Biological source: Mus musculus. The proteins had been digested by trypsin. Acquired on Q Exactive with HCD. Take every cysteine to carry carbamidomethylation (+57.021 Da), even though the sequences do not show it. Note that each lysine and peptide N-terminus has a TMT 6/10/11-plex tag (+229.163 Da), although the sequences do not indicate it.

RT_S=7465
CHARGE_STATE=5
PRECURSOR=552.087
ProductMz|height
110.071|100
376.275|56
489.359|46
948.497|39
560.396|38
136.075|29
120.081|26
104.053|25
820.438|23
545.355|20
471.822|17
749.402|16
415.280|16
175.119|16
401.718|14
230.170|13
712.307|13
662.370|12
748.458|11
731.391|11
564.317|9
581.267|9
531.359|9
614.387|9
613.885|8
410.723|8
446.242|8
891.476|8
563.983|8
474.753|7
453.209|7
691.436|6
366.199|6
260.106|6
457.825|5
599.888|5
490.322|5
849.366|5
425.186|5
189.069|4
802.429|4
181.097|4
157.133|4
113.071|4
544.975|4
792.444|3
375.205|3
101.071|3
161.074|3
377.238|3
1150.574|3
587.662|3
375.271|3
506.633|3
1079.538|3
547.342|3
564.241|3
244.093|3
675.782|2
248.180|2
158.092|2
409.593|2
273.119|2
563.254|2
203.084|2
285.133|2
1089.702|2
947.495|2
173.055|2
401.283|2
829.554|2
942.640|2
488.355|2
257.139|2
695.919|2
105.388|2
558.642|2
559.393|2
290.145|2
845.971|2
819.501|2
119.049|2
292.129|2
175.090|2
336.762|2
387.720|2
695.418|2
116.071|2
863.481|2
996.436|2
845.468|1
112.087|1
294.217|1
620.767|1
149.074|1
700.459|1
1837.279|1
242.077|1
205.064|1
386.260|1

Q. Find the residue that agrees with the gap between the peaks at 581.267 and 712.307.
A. The gap equals 131.040 and corresponds to methionine (M), which has a residue mass of 131.040.

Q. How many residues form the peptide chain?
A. Peptide length = 18 residues.

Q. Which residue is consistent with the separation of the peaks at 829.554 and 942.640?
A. Taking the difference yields 113.086, in agreement with leucine or isoleucine (L/I), residue mass 113.084.

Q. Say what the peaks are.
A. y1 175.119 | y2 290.145 | y3 453.209 | y4 581.267 | y5 712.307 | y6 849.366 | y6 2+ 425.186 | y7 996.436 | b1 2+ 294.217 | b3 829.554 | b3 2+ 415.280 | b4 942.640 | b4 2+ 471.822 | b5 1089.702 | b5 2+ 545.355 | b6 2+ 613.885 | b6 3+ 409.593 | b7 2+ 695.418 | b8 3+ 506.633 | b9 3+ 544.975 | b10 2+ 845.468 | b10 3+ 563.983 | b11 3+ 587.662 | y1-NH3 158.092 | y2-NH3 273.119 | y4-H2O 563.254 | y4-NH3 564.241 | y11-NH3 2+ 675.782 | internal DG 173.055 | internal QD 244.093 | internal FH-CO 257.139 | internal MQ 260.106 | internal FH 285.133 | internal YQ 292.129 | Q immonium 101.071 | M immonium 104.053 | H immonium 110.071 | R-NH3 immonium 112.087 | F immonium 120.081 | Y immonium 136.075 | intact tag 230.170 | b10 3+ isotope 564.317 | b6 2+ isotope 614.387 | b7 2+ isotope 695.919 | b10 2+ isotope 845.971

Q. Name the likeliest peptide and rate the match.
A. KIELFHYQDGAFHMQYDR, probability 99%

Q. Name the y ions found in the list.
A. y1, y2, y3, y4, y5, y6 and y7.